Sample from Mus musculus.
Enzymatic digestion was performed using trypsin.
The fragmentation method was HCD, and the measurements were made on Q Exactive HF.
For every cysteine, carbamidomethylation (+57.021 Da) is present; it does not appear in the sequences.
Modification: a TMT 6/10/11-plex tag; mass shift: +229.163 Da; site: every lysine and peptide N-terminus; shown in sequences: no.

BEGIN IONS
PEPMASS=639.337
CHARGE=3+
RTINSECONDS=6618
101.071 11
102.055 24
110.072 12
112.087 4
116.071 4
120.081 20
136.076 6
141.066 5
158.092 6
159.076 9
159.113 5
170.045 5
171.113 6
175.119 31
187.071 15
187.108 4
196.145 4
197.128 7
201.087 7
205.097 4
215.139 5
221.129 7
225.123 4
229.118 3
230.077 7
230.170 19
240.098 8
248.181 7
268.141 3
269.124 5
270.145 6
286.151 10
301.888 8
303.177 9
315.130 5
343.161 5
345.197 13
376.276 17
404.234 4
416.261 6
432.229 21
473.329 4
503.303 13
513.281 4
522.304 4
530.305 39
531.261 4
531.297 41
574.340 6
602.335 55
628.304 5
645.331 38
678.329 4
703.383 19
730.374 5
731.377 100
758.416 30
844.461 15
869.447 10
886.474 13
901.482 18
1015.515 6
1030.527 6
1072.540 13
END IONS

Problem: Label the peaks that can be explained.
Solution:
731.377 → b5
602.335 → b4
531.297 → b3
530.305 → y4
645.331 → y5
175.119 → y1
758.416 → y6
102.055 → immonium E
432.229 → b2
703.383 → a5
230.170 → intact tag
901.482 → b7
844.461 → b6
187.071 → internal GE
886.474 → y7
1072.540 → y9
345.197 → b1
503.303 → a3
101.071 → immonium Q
286.151 → y2-NH3
869.447 → y7-NH3
303.177 → y2
159.076 → internal GE-CO
230.077 → internal DN
201.087 → internal AE
1030.527 → b8
574.340 → a4
416.261 → y3
171.113 → internal VA
1015.515 → y8
158.092 → y1-NH3
343.161 → internal IDN
159.113 → internal SV-CO
315.130 → internal GEQ
628.304 → y5-NH3
187.108 → internal SV
404.234 → a2
112.087 → immonium R-NH3
229.118 → internal ID

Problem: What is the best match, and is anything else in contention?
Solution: DSVAELGEQIDNLQR
Conf.: very high, 99%
Alternatives: none